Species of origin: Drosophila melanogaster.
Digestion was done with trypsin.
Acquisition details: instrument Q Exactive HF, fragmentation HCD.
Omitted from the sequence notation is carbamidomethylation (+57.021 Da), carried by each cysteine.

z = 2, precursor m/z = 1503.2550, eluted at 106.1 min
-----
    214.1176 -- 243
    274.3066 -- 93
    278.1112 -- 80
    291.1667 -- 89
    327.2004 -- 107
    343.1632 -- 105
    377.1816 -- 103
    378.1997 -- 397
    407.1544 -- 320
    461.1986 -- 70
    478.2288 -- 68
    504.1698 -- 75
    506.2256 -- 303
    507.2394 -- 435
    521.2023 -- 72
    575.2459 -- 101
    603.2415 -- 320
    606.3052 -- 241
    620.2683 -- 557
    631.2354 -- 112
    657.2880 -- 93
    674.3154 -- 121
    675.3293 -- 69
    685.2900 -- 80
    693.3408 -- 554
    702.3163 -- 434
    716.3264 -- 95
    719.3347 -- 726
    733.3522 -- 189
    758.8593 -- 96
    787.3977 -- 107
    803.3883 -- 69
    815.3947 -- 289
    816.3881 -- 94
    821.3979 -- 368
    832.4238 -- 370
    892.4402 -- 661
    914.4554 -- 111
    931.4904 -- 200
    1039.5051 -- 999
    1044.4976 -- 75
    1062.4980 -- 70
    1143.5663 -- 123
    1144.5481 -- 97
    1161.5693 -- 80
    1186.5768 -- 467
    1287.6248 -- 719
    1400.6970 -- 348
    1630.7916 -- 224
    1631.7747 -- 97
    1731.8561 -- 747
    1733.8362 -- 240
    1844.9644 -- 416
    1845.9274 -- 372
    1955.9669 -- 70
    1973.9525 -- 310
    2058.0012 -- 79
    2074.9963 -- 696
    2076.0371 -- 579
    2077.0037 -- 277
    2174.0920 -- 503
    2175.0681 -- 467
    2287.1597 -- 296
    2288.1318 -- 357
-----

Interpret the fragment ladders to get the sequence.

Precursor (2+) at m/z 1503.2550: neutral mass 3004.495 Da.

The y series goes from the C-terminus, and its starting value is water plus a proton (19.018):
y? 291.1667: +272.1489 = a gap that this step does not resolve
y? 378.1997: +87.0330 = S
y? 507.2394: +129.0397 = E
y? 606.3052: +99.0658 = V
y? 693.3408: +87.0356 = S
y? 821.3979: +128.0571 = Q
y? 892.4402: +71.0423 = A
y? 1039.5051: +147.0649 = F
y? 1186.5768: +147.0717 = F
y? 1287.6248: +101.0480 = T
y? 1400.6970: +113.0722 = L/I
y? 1630.7916: +230.0946 = possibly E + T, or M + V (order not shown)
y? 1731.8561: +101.0645 = T
y? 2174.0920: +442.2359 = a gap that this step does not resolve
y? 2287.1597: +113.0677 = L/I
Gap between the last y ion and the whole peptide (MH+): 718.34 = a gap that this step does not resolve

In the b series, reading runs from the N-terminus and begins at a proton (1.007):
b2 214.1176: +213.1103 = possibly G + R, or N + V (order not shown)
b3 377.1816: +163.0640 = Y
b4 506.2256: +129.0440 = E
b5 620.2683: +114.0427 = N
b6 719.3347: +99.0664 = V
b7 832.4238: +113.0891 = L/I
b8 931.4904: +99.0666 = V
b10 1161.5693: +230.0789 = possibly E + T (order not shown)

From b 1161.5693, y 1731.8561 and the neutral mass: 113.08 = L/I

Reading, N- to C-terminus: {213.1103}YENVLV{230.0789}LT{230.0946}LTFFAQSVES{272.1489} (unresolved stretches are given as masses). L is written for L/I.

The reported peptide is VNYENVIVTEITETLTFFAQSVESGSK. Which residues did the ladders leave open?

213.1103 Da is VN, whose residues add up to 213.111.
230.0789 Da is TE, whose residues add up to 230.090.
230.0946 Da is ET, whose residues add up to 230.090.
272.1489 Da is GSK, whose residues add up to 272.148.
Total: 3004.492 Da calculated, 3004.495 Da from the precursor.

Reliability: 99%
Ion assignments:
m/z 214.1176: b2
m/z 278.1112: internal-NY
m/z 291.1667: y3
m/z 327.2004: internal-NVI
m/z 343.1632: internal-ENV
m/z 377.1816: b3
m/z 378.1997: y4
m/z 407.1544: internal-NYE
m/z 478.2288: a4
m/z 506.2256: b4
m/z 507.2394: y5
m/z 521.2023: internal-NYEN
m/z 603.2415: b5-NH3
m/z 606.3052: y6
m/z 620.2683: b5
m/z 675.3293: y7-H2O
m/z 693.3408: y7
m/z 702.3163: b6-NH3
m/z 719.3347: b6
m/z 803.3883: y8-H2O
m/z 815.3947: b7-NH3
m/z 821.3979: y8
m/z 832.4238: b7
m/z 892.4402: y9
m/z 914.4554: b8-NH3
m/z 931.4904: b8
m/z 1039.5051: y10
m/z 1143.5663: b10-H2O
m/z 1144.5481: b10-NH3
m/z 1161.5693: b10
m/z 1186.5768: y11
m/z 1287.6248: y12
m/z 1400.6970: y13
m/z 1630.7916: y15
m/z 1731.8561: y16
m/z 1955.9669: y18-H2O
m/z 1973.9525: y18
m/z 2058.0012: y19-NH3
m/z 2074.9963: y19
m/z 2174.0920: y20
m/z 2287.1597: y21